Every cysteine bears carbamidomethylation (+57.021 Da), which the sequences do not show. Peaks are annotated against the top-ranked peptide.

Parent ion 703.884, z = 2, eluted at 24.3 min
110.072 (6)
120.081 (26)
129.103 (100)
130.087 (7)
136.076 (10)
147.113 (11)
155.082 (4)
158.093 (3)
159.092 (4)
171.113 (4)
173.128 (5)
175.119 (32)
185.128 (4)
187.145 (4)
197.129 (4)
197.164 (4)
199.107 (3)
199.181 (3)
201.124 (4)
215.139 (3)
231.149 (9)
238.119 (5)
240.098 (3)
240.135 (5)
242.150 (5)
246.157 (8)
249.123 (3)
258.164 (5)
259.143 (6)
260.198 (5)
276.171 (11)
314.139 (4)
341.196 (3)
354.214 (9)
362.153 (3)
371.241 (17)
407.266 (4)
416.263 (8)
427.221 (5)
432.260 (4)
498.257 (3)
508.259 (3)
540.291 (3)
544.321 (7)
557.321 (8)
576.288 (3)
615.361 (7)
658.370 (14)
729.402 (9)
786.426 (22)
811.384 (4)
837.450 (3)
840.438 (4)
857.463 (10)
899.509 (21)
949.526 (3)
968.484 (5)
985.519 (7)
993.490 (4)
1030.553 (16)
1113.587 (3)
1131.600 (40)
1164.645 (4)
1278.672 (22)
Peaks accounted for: none made
Sequence: no peptide assigned
Measured neutral mass: 1405.753 Da

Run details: The protease here was trypsin. The spectra were recorded on Q Exactive.